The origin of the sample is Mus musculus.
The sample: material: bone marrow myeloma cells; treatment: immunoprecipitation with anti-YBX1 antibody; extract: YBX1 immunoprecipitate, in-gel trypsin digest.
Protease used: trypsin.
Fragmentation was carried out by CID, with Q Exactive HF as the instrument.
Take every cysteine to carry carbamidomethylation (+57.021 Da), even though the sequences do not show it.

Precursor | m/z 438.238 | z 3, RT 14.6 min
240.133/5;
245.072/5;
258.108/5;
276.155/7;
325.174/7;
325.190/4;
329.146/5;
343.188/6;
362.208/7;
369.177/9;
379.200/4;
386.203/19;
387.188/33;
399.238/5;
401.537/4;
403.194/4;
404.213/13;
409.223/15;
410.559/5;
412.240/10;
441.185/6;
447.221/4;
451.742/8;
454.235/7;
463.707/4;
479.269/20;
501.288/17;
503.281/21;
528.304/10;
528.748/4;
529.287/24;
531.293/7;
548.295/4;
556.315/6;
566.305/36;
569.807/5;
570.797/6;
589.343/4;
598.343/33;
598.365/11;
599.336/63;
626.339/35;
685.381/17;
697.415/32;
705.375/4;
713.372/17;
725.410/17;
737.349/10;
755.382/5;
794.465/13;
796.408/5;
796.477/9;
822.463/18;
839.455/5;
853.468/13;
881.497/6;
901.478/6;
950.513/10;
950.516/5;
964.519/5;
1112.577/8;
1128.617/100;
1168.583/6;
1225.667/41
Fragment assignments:
y2: 276.155
y3-H2O: 386.203
y3-NH3: 387.188
y3: 404.213
int. PARPG: 479.269
y4: 503.281
b6-H2O: 548.295
b6: 566.305
int. PARPGF: 626.339
a7: 685.381
b7: 713.372
y8: 901.478
y10: 1128.617
y11: 1225.667
Possible peptides:
1) SPARPGFPVQEK: firm
Molecular formula: C59H93N17O17
Theoretical neutral mass: 1311.6935 Da
Cleavages seen: 8 of 11
Protein: Fibulin-2 (Fbln2, P37889)
Residues the ladder does not order: A3-R4, P5-G6, E11-K12